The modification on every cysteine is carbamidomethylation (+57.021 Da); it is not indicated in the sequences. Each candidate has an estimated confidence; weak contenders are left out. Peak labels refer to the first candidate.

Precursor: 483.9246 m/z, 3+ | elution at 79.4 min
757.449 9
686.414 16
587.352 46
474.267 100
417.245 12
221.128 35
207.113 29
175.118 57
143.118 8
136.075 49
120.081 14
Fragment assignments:
136.08,imm. Y
175.12,y1
207.11,a2
417.25,y3
474.27,y4
587.35,y5
686.41,y6
757.45,y7
Proposed peptide: AYESELAVLGIER (99%)
Monoisotopic mass: 1448.7511 Da; Error: +0.6 ppm; Bonds covered: 6 of 12; Observed mass: 1448.752 Da; Order taken from the database: A1-L6, I11-E12

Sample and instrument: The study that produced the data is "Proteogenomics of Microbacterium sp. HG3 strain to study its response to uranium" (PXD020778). Taxon: Microbacterium sp. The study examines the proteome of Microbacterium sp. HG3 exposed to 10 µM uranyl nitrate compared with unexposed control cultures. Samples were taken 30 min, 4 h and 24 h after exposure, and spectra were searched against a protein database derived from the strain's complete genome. Sample conditions: strain: HG3. The peptides come from proteins digested with trypsin. Mass spectrometer used: Q Exactive HF.